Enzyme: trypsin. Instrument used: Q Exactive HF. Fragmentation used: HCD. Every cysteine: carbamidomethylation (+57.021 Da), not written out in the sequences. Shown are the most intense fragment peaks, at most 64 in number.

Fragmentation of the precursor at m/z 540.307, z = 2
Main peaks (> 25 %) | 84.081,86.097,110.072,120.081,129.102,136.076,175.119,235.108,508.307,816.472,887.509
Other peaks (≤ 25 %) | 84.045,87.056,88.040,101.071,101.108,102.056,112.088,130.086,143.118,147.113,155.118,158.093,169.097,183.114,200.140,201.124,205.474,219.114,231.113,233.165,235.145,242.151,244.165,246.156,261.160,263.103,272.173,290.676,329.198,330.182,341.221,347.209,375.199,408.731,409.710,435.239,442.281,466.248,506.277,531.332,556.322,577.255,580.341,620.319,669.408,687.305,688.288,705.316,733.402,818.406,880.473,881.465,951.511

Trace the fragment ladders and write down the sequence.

Neutral precursor mass: 1078.599 Da, from m/z 540.307 at charge 2+.

The y series goes from the C-terminus, and its starting value is water plus a proton (19.018):
y1 175.119: +156.101 = R
y3 435.239: +260.120 = maybe L/I + M(+15.99), or P + Y; order not shown
y4 506.277: +71.038 = A
y5 620.319: +114.042 = N
y6 733.402: +113.083 = L/I
y7 880.473: +147.071 = F
y8 951.511: +71.038 = A
From the last y ion to the whole peptide (MH+): 128.10 = K

b-ion ladder, read starting at the N-terminus, from a single proton (1.007):
b2 200.140: +199.133 = maybe A + K; order not shown
b3 347.209: +147.069 = F

Putting the steps together: KAFLNA[260.120]R. This is not a full sequence. L is written for L/I.

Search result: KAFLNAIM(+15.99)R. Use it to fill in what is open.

IM(+15.99) accounts for the 260.120 gap (calc. 260.119).
Total: 1078.596 Da calculated, 1078.599 Da from the precursor.

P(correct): 99%
Peaks accounted for:
175.119	y1
435.239	y3
506.277	y4
620.319	y5
733.402	y6
880.473	y7
951.511	y8
200.140	b2
347.209	b3
158.093	y1-NH3
669.408	y6-CH4SO
816.472	y7-CH4SO
887.509	y8-CH4SO
183.114	b2-NH3
329.198	b3-H2O
330.182	b3-NH3
442.281	b4-H2O
556.322	b5-H2O
101.108	a1
508.307	precursor-CH4SO++
84.081	immonium K-NH3
86.097	immonium L/I
87.056	immonium N
112.088	immonium R-NH3
120.081	immonium F